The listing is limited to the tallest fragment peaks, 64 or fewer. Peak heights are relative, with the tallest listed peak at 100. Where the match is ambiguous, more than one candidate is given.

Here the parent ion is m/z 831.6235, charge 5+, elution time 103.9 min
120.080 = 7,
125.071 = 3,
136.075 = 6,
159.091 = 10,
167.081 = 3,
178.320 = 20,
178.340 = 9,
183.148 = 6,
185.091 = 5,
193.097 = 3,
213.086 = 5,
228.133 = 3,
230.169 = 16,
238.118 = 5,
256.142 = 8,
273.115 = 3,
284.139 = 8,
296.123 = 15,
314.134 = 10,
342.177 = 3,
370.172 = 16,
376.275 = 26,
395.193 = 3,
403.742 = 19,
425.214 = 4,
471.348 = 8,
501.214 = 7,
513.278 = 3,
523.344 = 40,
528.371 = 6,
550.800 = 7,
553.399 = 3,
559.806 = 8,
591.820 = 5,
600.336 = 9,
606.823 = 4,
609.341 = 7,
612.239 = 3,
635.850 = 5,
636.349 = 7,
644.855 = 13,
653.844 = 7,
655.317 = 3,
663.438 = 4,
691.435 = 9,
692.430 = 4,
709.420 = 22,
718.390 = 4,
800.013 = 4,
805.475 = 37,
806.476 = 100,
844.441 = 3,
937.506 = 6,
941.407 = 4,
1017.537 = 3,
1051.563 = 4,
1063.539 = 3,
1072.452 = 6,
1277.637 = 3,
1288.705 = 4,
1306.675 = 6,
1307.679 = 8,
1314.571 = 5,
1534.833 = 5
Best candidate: K(tmt)IGYNPDTVAFVPISGWNGDNMLEPSANMPWFK(tmt) - 0.65 or (tmt)-KIGYNPDTVAFVPISGWNGDNMLEPSANMPWFK(tmt) - 0.35
The site of the modification is ambiguous.
Ion assignments (first sequence):
120.080 = 7 (imm(F)),
125.071 = 3 (?),
136.075 = 6 (imm(Y)),
159.091 = 10 (imm(W)),
167.081 = 3 (int(PS-18)),
178.320 = 20 (?),
178.340 = 9 (?),
183.148 = 6 (?),
185.091 = 5 (int(PS)),
193.097 = 3 (?),
213.086 = 5 (int(PD)),
228.133 = 3 (?),
230.169 = 16 (intact tag),
238.118 = 5 (?),
256.142 = 8 (int(PW-28)),
273.115 = 3 (?),
284.139 = 8 (int(PW)),
296.123 = 15 (int(PDT-18)),
314.134 = 10 (int(PDT)),
342.177 = 3 (?),
370.172 = 16 (int(PSAN)),
376.275 = 26 (y1),
395.193 = 3 (?),
403.742 = 19 (y4^2+),
425.214 = 4 (?),
471.348 = 8 (b2),
501.214 = 7 (int(PSANM)),
513.278 = 3 (?),
523.344 = 40 (y2),
528.371 = 6 (b3),
550.800 = 7 (b8-18^2+),
553.399 = 3 (?),
559.806 = 8 (b8^2+),
591.820 = 5 (?),
600.336 = 9 (b9-18^2+),
606.823 = 4 (?),
609.341 = 7 (b9^2+),
612.239 = 3 (?),
635.850 = 5 (b10-18^2+),
636.349 = 7 (b10-17^2+),
644.855 = 13 (b10^2+),
653.844 = 7 (y9^2+),
655.317 = 3 (int(PISGWN)),
663.438 = 4 (a4),
691.435 = 9 (b4),
692.430 = 4 (?),
709.420 = 22 (y3),
718.390 = 4 (b11^2+),
800.013 = 4 (?),
805.475 = 37 (b5),
806.476 = 100 (y4),
844.441 = 3 (?),
937.506 = 6 (y5),
941.407 = 4 (?),
1017.537 = 3 (?),
1051.563 = 4 (y6),
1063.539 = 3 (?),
1072.452 = 6 (?),
1277.637 = 3 (?),
1288.705 = 4 (b10),
1306.675 = 6 (y9),
1307.679 = 8 (y9 13C),
1314.571 = 5 (?),
1534.833 = 5 (b12)

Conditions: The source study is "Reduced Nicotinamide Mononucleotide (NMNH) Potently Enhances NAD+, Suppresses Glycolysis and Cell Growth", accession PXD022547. The sample is from Homo sapiens. Experimental condition: material: cultured cells. Proteolytic enzyme: trypsin. The peptide ions were fragmented by HCD; the mass spectrometer was Orbitrap Fusion Lumos.